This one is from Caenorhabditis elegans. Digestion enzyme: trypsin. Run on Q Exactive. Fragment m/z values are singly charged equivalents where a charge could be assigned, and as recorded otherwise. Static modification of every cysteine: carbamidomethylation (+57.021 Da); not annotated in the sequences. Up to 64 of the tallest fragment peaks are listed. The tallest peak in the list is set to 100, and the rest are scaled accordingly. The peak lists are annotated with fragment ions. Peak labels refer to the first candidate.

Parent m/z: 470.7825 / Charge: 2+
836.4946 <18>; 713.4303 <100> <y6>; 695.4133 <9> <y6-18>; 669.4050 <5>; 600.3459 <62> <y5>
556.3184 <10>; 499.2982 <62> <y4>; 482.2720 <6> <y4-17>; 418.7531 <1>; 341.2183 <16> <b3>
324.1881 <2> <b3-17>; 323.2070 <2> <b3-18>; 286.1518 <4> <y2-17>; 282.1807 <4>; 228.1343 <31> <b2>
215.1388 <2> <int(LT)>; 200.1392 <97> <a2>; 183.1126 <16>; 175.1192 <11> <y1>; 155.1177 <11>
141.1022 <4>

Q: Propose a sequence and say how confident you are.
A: NLLTPVQR 0.99